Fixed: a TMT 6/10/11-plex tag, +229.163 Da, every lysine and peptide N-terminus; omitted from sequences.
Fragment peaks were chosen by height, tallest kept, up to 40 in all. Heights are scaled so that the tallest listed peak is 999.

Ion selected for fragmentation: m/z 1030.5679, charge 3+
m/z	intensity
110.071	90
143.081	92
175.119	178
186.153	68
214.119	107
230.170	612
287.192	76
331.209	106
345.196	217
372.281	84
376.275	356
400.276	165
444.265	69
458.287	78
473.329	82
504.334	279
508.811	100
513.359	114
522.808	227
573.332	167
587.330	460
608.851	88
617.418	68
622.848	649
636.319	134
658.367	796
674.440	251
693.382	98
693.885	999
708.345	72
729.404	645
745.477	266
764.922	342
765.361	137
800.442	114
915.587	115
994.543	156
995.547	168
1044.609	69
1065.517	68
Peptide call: QKAEEEAAAAAAAASESEGIAGIQK with an M+1 precursor, confident, 98%
Molecular formula: C123[13C]12H225N32[15N]3O46; Theoretical neutral mass: 3087.6657 Da; Matched intensity: 73%; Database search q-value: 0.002; From protein: Calnexin homolog (KIW84_051818, A0A9D4WNC7); Residues: 422-446; Species: Pisum sativum; Measured neutral mass: 3088.682 Da (M+1 peak)
Peak assignments:
* 693.885 = b9^2+
* 658.367 = b8^2+
* 622.848 = b7^2+
* 729.404 = b10^2+
* 230.170 = intact tag
* 587.330 = b6^2+
* 376.275 = y1
* 764.922 = b11^2+
* 504.334 = y2
* 745.477 = y5
* 674.440 = y4
* 522.808 = b5^2+
* 915.587 = y7
* 800.442 = b12^2+
* 214.119 = int. AAA
* 143.081 = int. AA
* 458.287 = b4^2+
* 1044.609 = b5
* 617.418 = y3

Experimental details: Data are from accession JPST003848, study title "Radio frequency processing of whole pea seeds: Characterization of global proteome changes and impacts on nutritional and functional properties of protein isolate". The origin of the sample is Lathyrus oleraceus subsp. oleraceus. Sample conditions: material: seed protein isolate. Digestion protease: trypsin. Instrument used: Q Exactive. Fragmentation used: HCD.